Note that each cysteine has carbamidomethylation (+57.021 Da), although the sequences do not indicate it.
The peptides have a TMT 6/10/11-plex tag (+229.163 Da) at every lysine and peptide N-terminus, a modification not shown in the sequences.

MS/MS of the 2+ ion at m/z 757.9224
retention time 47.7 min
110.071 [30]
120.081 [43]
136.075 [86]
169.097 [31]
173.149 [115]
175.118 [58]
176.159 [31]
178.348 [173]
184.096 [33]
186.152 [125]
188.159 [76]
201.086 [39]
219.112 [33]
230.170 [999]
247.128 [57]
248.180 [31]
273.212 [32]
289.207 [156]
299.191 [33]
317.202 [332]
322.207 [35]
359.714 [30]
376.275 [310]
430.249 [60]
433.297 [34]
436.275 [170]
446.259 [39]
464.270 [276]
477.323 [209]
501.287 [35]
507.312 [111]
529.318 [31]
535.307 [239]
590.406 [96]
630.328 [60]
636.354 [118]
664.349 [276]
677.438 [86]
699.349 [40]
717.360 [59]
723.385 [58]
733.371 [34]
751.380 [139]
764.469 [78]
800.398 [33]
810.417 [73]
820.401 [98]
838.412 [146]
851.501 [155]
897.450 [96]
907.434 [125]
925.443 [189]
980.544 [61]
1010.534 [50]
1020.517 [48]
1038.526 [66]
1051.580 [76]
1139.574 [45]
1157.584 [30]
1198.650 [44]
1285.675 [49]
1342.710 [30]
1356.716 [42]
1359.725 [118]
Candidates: {"SFAESSSLTK": "firm, 99%"}
Formula: C61[13C]8H113N13[15N]2O22
Backbone bonds with an ion: 9 of 9
Measured neutral mass: 1513.830 Da
Peaks accounted for:
mz,ion
120.081,immonium F
201.086,int. AE
219.112,int. FA
230.170,cleaved tag
289.207,a1
317.202,b1
376.275,y1
436.275,a2
446.259,b2-H2O
464.270,b2
477.323,y2
507.312,a3
535.307,b3
590.406,y3
636.354,a4
664.349,b4
677.438,y4
723.385,a5
733.371,b5-H2O
751.380,b5
764.469,y5
810.417,a6
820.401,b6-H2O
838.412,b6
851.501,y6
897.450,a7
907.434,b7-H2O
925.443,b7
980.544,y7
1010.534,a8
1020.517,b8-H2O
1038.526,b8
1051.580,y8
1139.574,b9
1198.650,y9

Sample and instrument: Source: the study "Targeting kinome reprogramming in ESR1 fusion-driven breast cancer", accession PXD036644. Organisms in this study: Homo sapiens and Mus musculus. Sample conditions: material: patient-derived xenograft tumor; clinical group: ER-positive breast cancer; fraction: 05. Protease: trypsin. Measured on LTQ Orbitrap (HCD).